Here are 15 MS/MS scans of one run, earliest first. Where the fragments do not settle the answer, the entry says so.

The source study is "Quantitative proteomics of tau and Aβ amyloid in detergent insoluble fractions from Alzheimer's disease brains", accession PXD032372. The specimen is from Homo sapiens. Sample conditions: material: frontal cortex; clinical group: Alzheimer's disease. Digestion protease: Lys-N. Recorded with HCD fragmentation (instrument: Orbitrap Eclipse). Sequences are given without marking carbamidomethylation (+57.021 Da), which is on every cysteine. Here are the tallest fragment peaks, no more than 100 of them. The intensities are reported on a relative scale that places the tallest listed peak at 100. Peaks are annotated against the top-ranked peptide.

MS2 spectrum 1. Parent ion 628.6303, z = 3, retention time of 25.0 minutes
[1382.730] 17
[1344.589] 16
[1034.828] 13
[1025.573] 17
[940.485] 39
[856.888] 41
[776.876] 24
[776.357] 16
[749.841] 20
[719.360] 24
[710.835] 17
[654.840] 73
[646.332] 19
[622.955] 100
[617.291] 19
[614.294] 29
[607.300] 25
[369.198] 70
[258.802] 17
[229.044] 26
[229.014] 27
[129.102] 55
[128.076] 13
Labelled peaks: no ion series assigned
Plausible peptides: unidentified

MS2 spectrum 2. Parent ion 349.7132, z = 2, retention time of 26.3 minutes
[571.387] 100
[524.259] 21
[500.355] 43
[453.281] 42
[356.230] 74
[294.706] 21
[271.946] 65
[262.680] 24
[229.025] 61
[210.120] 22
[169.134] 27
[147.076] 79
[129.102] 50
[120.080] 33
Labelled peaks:
147.076,y2
356.230,b3
453.281,b4
Plausible peptides:
#1 KLNPVGA (prob. 60%)

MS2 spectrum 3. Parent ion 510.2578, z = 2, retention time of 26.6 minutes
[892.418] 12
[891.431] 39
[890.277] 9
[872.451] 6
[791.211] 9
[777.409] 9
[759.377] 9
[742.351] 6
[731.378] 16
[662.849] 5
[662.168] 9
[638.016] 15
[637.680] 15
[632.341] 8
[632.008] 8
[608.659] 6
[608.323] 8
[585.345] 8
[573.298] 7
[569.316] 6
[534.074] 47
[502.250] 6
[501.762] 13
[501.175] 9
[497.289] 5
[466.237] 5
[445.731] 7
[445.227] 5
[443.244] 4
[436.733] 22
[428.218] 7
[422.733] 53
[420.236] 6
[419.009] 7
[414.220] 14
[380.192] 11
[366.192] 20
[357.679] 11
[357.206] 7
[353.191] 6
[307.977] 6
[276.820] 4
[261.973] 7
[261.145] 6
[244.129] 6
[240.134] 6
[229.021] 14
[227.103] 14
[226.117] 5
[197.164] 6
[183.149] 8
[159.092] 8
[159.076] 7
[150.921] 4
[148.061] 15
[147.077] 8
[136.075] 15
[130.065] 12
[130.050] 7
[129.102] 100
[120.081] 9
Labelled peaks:
148.061,y1
261.145,y2
731.378,y5
366.192,y5^2
891.431,y6
445.227,b3
573.298,b4
759.377,b5
380.192,b5^2
872.451,b6
436.733,b6^2
130.050,y1-18
357.679,y5-17^2
742.351,b5-17
428.218,b6-17^2
159.092,imm(W)
Plausible peptides:
#1 KCRQWLE (prob. 95%)

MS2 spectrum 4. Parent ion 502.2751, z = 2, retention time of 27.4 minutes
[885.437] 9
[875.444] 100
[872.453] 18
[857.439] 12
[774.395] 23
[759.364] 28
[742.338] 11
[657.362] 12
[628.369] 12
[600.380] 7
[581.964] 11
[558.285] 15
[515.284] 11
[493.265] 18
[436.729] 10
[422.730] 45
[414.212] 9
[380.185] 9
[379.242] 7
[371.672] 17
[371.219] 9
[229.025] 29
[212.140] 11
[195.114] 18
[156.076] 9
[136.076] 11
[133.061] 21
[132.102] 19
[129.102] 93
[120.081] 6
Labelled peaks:
132.102,y1
774.395,y6
875.444,y7
515.284,b4
759.364,b6
380.185,b6^2
872.453,b7
436.729,b7^2
857.439,y7-18
212.140,b2-18
742.338,b6-17
371.672,b6-17^2
493.265,parent-18^2
Plausible peptides:
#1 KTERDELL (prob. 85%)
#2 KTEREDLI (prob. 10%)
More than one sequence is compatible with the scan.

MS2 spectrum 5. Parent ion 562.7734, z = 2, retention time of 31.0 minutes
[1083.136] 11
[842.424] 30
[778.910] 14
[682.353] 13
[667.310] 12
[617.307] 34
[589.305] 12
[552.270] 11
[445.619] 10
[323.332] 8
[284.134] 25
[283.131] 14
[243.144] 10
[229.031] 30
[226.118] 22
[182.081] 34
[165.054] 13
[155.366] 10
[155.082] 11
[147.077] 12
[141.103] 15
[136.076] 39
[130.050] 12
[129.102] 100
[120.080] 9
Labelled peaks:
182.081,y1
283.131,y2
617.307,b6
842.424,b8
226.118,internal AGP
136.076,imm(Y)
Plausible peptides:
#1 KISCAGPQTY (prob. 90%)

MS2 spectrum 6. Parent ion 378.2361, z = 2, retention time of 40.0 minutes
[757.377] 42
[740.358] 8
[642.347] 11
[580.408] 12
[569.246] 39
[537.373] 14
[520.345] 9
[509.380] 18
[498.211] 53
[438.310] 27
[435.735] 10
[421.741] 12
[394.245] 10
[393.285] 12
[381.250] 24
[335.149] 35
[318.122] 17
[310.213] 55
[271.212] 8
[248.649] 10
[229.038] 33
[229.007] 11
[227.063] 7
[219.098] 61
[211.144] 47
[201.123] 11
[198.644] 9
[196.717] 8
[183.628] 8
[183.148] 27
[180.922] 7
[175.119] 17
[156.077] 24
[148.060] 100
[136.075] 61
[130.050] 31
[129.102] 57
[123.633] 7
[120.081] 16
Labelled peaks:
148.060,y1
219.098,y2
438.310,b4
537.373,b5
130.050,y1-18
211.144,b2-17
520.345,b5-17
509.380,a5
310.213,internal VPL
381.250,internal PLVA
Plausible peptides:
#1 KVPLVAE (prob. 60%)

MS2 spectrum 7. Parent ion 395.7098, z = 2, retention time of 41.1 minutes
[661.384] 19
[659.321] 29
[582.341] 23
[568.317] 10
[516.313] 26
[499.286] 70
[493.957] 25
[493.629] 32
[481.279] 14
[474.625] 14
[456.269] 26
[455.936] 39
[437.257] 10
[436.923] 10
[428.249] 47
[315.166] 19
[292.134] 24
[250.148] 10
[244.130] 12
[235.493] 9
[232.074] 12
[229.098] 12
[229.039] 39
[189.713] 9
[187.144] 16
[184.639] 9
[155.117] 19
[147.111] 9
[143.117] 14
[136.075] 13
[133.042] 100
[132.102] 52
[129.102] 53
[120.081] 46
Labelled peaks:
132.102,y1
292.134,y2
428.249,b4
499.286,b5
250.148,b5^2
659.321,b6
481.279,b5-18
133.042,imm(C(cam))
Plausible peptides:
#1 KAEVACI (prob. 55%)

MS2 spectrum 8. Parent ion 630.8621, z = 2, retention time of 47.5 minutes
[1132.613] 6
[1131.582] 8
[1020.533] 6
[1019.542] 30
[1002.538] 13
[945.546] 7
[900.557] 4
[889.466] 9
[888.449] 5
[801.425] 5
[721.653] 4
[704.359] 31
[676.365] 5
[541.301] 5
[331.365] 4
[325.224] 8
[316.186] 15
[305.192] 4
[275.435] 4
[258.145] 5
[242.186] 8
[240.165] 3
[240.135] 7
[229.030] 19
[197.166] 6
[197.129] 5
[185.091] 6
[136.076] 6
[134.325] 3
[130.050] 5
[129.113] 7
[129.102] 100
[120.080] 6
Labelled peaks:
316.186,y3
1019.542,y9
1132.613,y10
242.186,b2
945.546,b8
325.224,internal PVK
541.301,internal PVKSE
704.359,internal PVKSEY
136.076,imm(Y)
Plausible peptides:
#1 KLPVKSEYPSI (prob. 85%)

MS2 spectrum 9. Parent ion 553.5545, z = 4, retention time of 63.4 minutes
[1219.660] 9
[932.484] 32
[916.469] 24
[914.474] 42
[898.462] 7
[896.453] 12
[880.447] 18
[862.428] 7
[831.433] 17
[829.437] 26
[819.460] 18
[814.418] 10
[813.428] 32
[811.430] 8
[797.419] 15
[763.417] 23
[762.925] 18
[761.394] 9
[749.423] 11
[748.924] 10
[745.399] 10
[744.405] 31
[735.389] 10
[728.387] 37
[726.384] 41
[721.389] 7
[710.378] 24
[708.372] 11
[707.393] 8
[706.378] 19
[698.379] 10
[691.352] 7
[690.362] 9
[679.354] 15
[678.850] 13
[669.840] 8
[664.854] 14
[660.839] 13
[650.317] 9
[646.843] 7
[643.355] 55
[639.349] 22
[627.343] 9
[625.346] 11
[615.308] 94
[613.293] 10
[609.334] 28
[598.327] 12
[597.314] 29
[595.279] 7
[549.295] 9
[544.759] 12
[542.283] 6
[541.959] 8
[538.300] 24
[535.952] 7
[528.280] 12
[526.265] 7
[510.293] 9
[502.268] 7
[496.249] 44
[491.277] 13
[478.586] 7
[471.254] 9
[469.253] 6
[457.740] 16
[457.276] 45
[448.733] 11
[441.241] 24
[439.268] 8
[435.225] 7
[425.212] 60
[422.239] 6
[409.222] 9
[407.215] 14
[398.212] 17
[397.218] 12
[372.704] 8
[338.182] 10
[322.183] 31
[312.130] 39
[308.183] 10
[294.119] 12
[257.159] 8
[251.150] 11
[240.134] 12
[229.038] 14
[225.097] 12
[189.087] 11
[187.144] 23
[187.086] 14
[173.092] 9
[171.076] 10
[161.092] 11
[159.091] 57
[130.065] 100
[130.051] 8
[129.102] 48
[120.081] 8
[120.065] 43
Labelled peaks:
829.437,y6
749.423,y12^2
441.241,b4
528.280,b5
627.343,b6
338.182,y5-17^2
811.430,y6-18
609.334,b6-18
880.447,b16-17^2
549.295,parent-17^4
120.081,imm(F)
Plausible peptides:
#1 KTNPSVSSLLQRAHEQRFL (prob. 40%)
Likely co-fragmented peptide: KQSIWTSTISSHLAT, 3+, precursor 553.96. Ions: y1 120.065, b4 457.276, y6 615.308, b5 643.355, b6 744.405, b8 932.484

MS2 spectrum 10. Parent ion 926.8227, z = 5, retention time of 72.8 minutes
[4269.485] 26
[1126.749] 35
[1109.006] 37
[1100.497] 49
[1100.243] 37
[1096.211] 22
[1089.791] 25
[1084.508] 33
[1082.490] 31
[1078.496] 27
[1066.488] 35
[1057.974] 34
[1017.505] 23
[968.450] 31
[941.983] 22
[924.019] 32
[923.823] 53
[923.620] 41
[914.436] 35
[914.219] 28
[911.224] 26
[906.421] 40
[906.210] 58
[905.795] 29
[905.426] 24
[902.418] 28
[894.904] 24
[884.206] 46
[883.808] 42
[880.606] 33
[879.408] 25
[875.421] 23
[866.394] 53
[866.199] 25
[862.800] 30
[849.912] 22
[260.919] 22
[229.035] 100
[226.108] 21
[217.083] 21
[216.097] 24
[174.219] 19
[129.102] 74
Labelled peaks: no ion series assigned
Plausible peptides: no reliable match

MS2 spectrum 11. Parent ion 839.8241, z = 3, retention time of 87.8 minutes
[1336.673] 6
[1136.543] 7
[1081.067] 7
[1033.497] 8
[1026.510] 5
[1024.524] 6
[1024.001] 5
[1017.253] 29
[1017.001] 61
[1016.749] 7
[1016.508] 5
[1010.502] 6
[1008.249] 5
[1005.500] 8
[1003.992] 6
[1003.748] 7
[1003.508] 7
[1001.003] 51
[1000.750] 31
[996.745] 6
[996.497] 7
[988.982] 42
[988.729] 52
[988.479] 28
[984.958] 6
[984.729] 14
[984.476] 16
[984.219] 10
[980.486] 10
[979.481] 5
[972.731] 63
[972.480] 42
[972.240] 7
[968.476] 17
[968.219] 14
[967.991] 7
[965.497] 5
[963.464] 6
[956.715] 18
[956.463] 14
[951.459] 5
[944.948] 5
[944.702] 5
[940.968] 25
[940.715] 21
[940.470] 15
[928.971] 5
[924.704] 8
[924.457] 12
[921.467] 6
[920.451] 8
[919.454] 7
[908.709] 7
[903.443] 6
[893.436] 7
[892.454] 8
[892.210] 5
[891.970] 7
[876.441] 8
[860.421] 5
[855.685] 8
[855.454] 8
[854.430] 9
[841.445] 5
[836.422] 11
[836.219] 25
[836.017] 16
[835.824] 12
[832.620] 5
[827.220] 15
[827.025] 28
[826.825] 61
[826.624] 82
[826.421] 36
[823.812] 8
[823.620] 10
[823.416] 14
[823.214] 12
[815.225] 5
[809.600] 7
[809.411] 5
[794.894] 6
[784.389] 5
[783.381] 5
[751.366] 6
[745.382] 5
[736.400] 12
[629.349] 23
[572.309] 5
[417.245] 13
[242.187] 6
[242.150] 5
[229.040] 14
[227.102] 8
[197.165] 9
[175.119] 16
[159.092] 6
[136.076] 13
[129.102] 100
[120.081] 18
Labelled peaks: no ion series assigned
Plausible peptides: unidentified

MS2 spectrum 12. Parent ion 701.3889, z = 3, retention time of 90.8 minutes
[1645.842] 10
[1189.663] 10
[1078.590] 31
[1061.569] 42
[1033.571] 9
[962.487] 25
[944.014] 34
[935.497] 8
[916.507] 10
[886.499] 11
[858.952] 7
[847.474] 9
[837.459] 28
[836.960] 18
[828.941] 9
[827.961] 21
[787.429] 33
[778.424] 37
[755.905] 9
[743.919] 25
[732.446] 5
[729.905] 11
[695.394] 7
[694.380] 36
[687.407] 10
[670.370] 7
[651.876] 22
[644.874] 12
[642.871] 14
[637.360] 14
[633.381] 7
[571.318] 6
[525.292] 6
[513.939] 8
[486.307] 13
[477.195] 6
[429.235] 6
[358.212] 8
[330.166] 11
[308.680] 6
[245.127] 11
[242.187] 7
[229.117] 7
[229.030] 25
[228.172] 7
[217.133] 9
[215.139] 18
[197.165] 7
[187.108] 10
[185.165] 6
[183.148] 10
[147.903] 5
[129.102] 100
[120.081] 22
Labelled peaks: no ion series assigned
Plausible peptides: unidentified

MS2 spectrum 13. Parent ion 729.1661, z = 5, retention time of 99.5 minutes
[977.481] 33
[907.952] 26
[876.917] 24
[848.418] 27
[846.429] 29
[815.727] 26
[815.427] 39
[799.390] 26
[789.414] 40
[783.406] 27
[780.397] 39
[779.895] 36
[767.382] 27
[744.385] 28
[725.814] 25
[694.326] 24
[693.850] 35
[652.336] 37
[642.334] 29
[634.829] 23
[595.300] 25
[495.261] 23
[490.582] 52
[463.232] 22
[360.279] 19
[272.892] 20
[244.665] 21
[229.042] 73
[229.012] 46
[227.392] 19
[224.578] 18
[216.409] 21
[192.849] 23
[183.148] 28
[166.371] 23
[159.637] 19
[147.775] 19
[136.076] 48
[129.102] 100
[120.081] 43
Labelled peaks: no ion series assigned
Plausible peptides: unassigned

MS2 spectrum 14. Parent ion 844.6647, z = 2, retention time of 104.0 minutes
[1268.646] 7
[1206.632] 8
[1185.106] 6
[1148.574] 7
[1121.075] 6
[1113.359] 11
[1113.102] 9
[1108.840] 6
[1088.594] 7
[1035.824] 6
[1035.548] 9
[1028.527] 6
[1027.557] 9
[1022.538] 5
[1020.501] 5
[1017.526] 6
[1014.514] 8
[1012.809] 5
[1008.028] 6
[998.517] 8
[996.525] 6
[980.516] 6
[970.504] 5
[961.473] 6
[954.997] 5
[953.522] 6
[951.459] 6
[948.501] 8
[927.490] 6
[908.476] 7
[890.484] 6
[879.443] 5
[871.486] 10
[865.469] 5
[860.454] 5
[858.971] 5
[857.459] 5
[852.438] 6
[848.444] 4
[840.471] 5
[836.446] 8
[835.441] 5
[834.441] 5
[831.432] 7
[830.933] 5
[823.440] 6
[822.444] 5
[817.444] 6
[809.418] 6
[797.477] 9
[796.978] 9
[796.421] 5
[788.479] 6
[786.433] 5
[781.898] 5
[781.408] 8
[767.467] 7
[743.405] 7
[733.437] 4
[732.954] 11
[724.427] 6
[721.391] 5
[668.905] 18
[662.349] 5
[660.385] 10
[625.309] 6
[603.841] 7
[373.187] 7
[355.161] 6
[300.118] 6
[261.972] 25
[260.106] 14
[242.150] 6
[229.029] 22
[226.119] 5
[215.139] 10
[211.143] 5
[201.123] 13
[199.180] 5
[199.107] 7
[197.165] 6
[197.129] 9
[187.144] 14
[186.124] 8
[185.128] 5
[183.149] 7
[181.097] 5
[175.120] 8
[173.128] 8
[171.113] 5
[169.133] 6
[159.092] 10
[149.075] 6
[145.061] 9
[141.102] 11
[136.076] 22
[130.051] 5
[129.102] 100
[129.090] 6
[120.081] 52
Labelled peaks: no ion series assigned
Plausible peptides: not identified

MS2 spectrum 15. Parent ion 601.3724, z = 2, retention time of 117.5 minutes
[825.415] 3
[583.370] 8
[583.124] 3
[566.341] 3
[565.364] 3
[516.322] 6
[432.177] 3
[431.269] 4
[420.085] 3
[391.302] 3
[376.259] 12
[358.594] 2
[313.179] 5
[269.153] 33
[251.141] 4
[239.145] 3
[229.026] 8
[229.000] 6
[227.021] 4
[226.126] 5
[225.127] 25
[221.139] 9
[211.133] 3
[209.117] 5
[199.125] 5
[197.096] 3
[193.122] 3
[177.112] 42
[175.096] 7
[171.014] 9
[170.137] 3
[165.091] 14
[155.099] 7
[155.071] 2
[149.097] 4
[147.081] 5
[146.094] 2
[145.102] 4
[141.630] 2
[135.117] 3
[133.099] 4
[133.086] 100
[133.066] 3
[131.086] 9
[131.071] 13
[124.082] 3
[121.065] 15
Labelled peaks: no ion series assigned
Plausible peptides: no peptide assigned